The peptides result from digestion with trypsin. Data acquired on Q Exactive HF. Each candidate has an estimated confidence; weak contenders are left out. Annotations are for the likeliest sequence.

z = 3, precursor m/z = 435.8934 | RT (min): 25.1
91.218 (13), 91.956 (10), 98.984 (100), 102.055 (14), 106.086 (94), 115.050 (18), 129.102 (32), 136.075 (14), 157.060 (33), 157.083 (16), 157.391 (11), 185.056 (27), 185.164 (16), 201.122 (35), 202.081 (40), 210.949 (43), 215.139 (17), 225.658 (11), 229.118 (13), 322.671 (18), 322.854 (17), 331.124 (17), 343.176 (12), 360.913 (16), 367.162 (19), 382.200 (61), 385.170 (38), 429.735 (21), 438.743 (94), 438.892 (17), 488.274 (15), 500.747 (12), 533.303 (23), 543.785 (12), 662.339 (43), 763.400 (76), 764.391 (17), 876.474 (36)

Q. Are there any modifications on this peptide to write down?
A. No, none.

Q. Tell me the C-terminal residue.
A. Arginine, symbol R.

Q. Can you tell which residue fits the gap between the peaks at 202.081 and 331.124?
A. The gap equals 129.043 and corresponds to glutamate (E), which has a residue mass of 129.043.

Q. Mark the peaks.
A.
| m/z | ion |
|---|---|
| 533.303 | y4 |
| 662.339 | y5 +E |
| 763.400 | y6 +T |
| 382.200 | y6^2+ |
| 876.474 | y7 +L |
| 438.743 | y7^2+ |
| 488.274 | y8^2+ +V |
| 202.081 | b2 +SN |
| 331.124 | b3 +E |
| 322.671 | y5-H2O^2+ |
| 429.735 | y7-H2O^2+ |
| 543.785 | y9-H2O^2+ |
| 185.056 | b2-NH3 |
| 201.122 | int. EV-CO |
| 215.139 | int. LT |
| 229.118 | int. EV |
| 102.055 | imm E |

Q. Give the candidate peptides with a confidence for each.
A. SNEVLTETKER
Confidence: very strong

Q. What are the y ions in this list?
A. y4, y5, y6, y7 and y8.

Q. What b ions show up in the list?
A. b2 and b3.

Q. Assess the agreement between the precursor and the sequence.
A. theoretical_mz=435.8930; error=+0.9 ppm.

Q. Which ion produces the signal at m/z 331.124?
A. m/z 331.124: b3, the first 3 residues (SNE), charge 1+.